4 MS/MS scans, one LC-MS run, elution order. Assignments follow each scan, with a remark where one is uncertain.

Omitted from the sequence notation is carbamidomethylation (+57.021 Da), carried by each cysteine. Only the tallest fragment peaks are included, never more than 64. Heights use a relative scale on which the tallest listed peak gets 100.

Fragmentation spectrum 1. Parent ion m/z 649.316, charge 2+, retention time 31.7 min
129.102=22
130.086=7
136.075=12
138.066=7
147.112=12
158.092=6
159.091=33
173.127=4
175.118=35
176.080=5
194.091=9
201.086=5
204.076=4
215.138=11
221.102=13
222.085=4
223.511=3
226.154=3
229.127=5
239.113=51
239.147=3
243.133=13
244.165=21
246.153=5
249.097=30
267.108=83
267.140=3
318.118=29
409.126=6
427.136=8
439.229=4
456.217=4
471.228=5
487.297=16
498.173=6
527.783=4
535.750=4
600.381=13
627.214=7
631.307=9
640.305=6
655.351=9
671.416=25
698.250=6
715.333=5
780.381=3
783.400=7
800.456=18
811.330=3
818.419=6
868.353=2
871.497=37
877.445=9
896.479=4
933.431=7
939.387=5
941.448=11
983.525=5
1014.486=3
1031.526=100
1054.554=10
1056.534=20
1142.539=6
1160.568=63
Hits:
* HECAEALGAIAR - very strong, 99%
Modified residues: only the fixed ones
What each peak is: y10 (1031.526) | b2 (267.108) | y11 (1160.568) | a2 (239.113) | y9 (871.497) | y1 (175.118) | b2-H2O (249.097) | y7 (671.416) | y8 (800.456) | y5 (487.297) | y6 (600.381) | b3 (427.136) | b5 (627.214) | b3-H2O (409.126) | b6 (698.250) | y1-NH3 (158.092) | precursor-H2O++ (640.305) | b4 (498.173) | y11-H2O (1142.539) | b9 (939.387) | y2 (246.153) | AE internal (201.086) | y2-NH3 (229.127) | b7 (811.330) | y10-NH3 (1014.486) | b8 (868.353)

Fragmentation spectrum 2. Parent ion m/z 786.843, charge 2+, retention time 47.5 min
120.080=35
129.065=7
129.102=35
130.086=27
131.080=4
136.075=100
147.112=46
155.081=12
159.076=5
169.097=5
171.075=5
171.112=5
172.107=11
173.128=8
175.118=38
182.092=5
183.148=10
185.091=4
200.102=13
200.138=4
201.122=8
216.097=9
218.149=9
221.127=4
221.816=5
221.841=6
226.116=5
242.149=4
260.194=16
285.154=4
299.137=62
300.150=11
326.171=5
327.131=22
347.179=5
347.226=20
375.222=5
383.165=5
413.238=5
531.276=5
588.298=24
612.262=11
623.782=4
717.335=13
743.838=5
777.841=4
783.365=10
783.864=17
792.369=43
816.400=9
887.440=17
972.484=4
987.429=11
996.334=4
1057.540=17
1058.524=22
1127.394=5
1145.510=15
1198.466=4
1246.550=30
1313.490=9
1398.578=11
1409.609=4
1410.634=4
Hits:
* YYTSASGDEMVSLK and a sodium ion in place of a proton (+21.982 Da), position not fixed by the fragments - strong, 90%
What each peak is: immonium Y (136.075) | a2 (299.137) | y1 (147.112) | y1-H2O (129.102) | y12 (1246.550) | y1-NH3 (130.086) | b2 (327.131) | y3 (347.226) | y2 (260.194) | y11 (1145.510) | y9 (987.429) | b12 (1313.490) | ASG internal (216.097) | SL-CO internal (173.128) | SL internal (201.122) | b10 (1127.394) | SA internal (159.076) | y13 (1409.609) | SA-CO internal (131.080) | precursor-H2O++ (777.841) | y12++ (623.782) | b9 (996.334)

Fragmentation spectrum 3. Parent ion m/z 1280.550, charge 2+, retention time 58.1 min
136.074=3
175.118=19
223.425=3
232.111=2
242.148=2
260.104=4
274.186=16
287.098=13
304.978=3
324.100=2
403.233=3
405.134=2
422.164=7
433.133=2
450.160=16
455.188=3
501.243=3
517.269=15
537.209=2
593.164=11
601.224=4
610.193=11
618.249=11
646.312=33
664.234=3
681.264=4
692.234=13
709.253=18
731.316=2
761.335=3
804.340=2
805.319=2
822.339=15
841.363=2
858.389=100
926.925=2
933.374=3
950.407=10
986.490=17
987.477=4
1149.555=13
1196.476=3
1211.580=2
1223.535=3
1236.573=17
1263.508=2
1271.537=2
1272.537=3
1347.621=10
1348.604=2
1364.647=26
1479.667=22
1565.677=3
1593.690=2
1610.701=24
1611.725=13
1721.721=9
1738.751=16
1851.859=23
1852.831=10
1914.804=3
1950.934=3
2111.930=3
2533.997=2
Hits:
* NGN[Deamidated]YCVLQMDQSYKPDENEVR - moderate, 65%
* N[Deamidated]GNYCVLQMDQSYKPDENEVR - very weak, 20%
Localization is not certain.
What each peak is for the first candidate: y7 (858.389) | y5 (646.312) | y11 (1364.647) | y13 (1610.701) | y15 (1851.859) | y12 (1479.667) | y1 (175.118) | b6 (709.253) | y8 (986.490) | y10 (1236.573) | b4 (450.160) | y2 (274.186) | y14 (1738.751) | y4 (517.269) | b7 (822.339) | b3 (287.098) | b6-NH3 (692.234) | y9 (1149.555) | b5 (610.193) | b5-NH3 (593.164) | y11-NH3 (1347.621) | b8 (950.407) | y14-NH3 (1721.721) | a4 (422.164) | CV internal (260.104) | a6 (681.264) | y20++ (1223.535) | y16 (1950.934) | immonium Y (136.074) | b16 (1914.804) | y6 (761.335) | b8-NH3 (933.374) | y3 (403.233) | b10 (1196.476) | b7-NH3 (805.319) | precursor-H2O++ (1271.537) | b4-NH3 (433.133) | YC internal (324.100) | y13-NH3 (1593.690) | LQ internal (242.148) | CV-CO internal (232.111) | b7-H2O (804.340) | y7-NH3 (841.363)

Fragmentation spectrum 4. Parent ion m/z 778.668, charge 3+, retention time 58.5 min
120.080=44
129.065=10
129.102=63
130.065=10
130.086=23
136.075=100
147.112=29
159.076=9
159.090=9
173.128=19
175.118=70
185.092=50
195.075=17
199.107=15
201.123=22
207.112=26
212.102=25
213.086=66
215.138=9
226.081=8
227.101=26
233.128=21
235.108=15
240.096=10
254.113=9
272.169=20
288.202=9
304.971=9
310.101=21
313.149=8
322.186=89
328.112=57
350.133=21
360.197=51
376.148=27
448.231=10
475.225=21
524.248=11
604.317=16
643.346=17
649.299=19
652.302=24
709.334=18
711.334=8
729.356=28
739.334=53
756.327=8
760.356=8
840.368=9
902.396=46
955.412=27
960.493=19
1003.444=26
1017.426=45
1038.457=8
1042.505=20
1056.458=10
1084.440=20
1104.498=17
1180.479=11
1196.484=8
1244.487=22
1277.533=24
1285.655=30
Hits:
* DPDPPGKDFSPYDYSQSDFR as its M+1 isotope - very strong, 99%
Modified residues: none
What each peak is: immonium Y (136.075) | y2 (322.186) | y1 (175.118) | b2 (213.086) | b3 (328.112) | y6 (739.334) | a2 (185.092) | y7 (902.396) | y8 (1017.426) | immonium F (120.080) | PYD internal (376.148) | FS-CO internal (207.112) | y17++ (1003.444) | y10 (1277.533) | y5 (652.302) | b3-H2O (310.101) | DFS internal (350.133) | b2-H2O (195.075) | FS internal (235.108) | y4 (524.248) | y9 (1180.479) | b10 (1056.458) | y4-NH3++ (254.113) | y12++ (756.327) | b10-H2O (1038.457)

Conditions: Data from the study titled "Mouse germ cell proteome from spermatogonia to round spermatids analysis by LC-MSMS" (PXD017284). Organism of origin: Mus musculus. The sample: material: male germ cells; fraction: fraction 1. Digestion of the proteins employed trypsin. Fragmentation was carried out by HCD, with Q Exactive HF as the instrument.